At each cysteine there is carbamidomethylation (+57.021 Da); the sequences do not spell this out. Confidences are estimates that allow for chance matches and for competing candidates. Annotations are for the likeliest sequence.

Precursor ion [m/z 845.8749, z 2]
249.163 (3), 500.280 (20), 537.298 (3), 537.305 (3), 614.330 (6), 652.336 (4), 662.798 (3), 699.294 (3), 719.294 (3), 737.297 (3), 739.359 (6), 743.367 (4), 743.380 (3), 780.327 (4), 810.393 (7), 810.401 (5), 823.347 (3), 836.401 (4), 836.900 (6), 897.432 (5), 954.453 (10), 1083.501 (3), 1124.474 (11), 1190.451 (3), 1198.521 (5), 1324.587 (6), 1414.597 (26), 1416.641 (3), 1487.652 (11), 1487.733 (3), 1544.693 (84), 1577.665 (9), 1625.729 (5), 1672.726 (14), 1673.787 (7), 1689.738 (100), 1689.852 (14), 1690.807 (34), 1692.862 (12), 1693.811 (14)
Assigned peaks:
- 249.163: a2
- 537.305: y5
- 652.336: y6
- 699.294: y14-NH3²⁺
- 719.294: b6-H2O
- 737.297: b6
- 739.359: y7
- 780.327: y15-H2O²⁺
- 810.401: y8
- 897.432: y9
- 954.453: y10
- 1083.501: y11
- 1198.521: y12
- 1414.597: y14
- 1577.665: y15
Interpretation: IYSEDEGSASN[Deamidated]GGLYK
Confidence: 98%
Calculated mass: 1689.7370 Da
Precursor error: -1.0 ppm
Backbone bonds with an ion: 10 of 15
Measured neutral mass: 1689.735 Da

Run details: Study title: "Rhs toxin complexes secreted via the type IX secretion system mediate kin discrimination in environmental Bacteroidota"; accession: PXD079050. This one is from Chryseobacterium nematophagum. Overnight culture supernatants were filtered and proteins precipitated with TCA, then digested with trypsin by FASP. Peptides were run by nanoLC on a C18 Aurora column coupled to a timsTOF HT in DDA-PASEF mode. Sample conditions: material: culture supernatant (secreted proteins); genotype: wild type; time: overnight culture; extract: TCA precipitation. The sample was digested using trypsin. The spectra were recorded on timsTOF HT.